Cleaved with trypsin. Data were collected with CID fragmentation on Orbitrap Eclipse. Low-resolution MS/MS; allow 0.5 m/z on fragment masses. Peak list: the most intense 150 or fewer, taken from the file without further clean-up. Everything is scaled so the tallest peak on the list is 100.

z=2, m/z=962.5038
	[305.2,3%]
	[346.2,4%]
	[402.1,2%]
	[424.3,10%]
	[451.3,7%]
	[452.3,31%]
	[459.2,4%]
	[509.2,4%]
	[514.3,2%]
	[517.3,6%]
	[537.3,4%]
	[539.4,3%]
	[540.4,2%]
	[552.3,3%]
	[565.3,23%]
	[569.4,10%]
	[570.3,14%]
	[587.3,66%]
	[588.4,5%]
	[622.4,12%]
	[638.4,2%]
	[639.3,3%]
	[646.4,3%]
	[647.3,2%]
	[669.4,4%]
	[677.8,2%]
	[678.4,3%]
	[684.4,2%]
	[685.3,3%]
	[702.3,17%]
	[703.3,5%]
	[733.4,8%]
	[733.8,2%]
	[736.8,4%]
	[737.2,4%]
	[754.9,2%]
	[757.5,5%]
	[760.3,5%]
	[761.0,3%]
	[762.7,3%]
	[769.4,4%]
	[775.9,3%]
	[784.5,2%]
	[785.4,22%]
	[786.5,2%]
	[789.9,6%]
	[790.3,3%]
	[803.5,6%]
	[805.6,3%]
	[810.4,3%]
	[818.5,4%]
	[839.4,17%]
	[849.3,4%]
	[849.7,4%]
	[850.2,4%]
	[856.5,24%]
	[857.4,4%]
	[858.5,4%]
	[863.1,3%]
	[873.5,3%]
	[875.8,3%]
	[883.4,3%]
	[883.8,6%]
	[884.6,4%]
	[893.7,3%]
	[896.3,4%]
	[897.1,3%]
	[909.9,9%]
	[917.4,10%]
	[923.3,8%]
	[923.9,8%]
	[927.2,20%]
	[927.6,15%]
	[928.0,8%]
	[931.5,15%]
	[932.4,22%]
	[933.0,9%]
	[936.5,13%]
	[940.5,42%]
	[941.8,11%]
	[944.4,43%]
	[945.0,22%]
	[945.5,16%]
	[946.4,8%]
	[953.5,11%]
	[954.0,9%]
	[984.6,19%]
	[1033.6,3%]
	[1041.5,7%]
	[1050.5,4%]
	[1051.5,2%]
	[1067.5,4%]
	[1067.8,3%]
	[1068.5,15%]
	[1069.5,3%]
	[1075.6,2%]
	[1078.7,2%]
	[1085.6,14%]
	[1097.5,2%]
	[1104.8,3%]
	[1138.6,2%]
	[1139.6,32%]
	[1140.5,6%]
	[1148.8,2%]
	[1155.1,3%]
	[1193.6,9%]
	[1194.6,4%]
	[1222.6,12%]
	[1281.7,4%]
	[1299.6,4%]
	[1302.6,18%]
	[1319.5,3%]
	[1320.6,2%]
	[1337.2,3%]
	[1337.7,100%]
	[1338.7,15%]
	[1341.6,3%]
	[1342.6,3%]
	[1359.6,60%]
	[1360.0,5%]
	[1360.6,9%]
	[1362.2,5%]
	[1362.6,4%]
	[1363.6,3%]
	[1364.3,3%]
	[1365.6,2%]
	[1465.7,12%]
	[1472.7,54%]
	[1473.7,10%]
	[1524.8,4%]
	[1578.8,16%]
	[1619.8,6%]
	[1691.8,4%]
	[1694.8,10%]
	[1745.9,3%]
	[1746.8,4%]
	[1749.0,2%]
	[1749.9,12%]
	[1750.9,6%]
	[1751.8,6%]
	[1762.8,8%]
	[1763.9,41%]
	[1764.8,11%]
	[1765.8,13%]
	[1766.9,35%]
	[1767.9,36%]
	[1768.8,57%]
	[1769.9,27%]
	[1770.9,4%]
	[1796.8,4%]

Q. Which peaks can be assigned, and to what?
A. 346.2 is y3, 459.2 is y4, 587.3 is y5, 702.3 is y6, 839.4 is y7, 940.5 is y8, 1068.5 is y9, 1139.6 is y10, 1302.6 is y11, 1359.6 is y12, 1472.7 is y13, 452.3 is b1, 565.3 is b2, 622.4 is b3, 785.4 is b4, 856.5 is b5, 984.6 is b6, 1085.6 is b7, 1222.6 is b8, 1337.7 is b9, 1465.7 is b10, 1578.8 is b11, 1749.9 is b13, 569.4 is y5-H2O, 684.4 is y6-H2O, 685.3 is y6-NH3, 1050.5 is y9-H2O, 1341.6 is y12-H2O, 424.3 is a1, 537.3 is a2, 757.5 is a4, 570.3 is y5-NH3 or y10^2, 953.5 is precursor-H2O^2, 588.4 is y5 isotope, 703.3 is y6 isotope, 786.5 is b4 isotope, 857.4 is b5 isotope, 1069.5 is y9 isotope, 1140.5 is y10 isotope, 1338.7 is b9 isotope, 1473.7 is y13 isotope, 1750.9 is b13 isotope

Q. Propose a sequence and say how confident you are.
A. (+304.21)-FLGYAQTHDQIGNR
Confidence: very strong, 99%

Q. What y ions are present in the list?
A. y3, y4, y5, y6, y7, y8, y9, y10, y11, y12 and y13.

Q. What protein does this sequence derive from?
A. Malto-oligosyltrehalose trehalohydrolase (treZ, A0ABY3WH95), residues 373 to 386 (shared; other genes: 1).